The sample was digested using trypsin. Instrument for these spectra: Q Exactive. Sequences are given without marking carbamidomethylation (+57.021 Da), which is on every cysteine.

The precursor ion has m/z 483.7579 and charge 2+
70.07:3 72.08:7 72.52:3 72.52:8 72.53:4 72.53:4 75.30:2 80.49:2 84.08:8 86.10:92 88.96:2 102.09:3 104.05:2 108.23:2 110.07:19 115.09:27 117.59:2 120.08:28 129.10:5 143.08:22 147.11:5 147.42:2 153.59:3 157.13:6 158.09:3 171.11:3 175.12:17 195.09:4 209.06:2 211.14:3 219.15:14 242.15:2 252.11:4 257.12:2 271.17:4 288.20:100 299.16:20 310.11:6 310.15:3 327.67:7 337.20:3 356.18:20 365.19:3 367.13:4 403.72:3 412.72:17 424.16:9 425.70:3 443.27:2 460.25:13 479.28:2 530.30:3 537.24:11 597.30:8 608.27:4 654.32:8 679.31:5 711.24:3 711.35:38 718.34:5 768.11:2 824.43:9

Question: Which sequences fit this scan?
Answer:
#1 AALGGHGDIR (99%)

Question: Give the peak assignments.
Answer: 175.12 (y(1)), 288.20 (y(2)), 460.25 (y(4)), 597.30 (y(5)), 299.16 (y(5)++), 654.32 (y(6)), 327.67 (y(6)++), 711.35 (y(7)), 356.18 (y(7)++), 824.43 (y(8)), 412.72 (y(8)++), 143.08 (b(2)), 679.31 (b(8)), 158.09 (y(1)-NH3), 271.17 (y(2)-NH3), 403.72 (y(8)-H2O++), 115.09 (a(2)), 171.11 (LG internal), 195.09 (GH internal), 242.15 (ALG internal), 252.11 (GGH internal), 310.11 (HGD internal), 365.19 (LGGH internal), 367.13 (GHGD internal), 86.10 (imm(L/I)), 110.07 (imm(H))

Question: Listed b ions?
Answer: b2 and b8.

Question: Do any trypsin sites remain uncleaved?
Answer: No site was missed.

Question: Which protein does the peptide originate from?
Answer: Transcriptional regulatory protein DevR (DosR) (devR, A0A0K2GH63), residues 26 to 35.

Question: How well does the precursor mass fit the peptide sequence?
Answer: Calc. m/z 483.7594, error -3.1 ppm.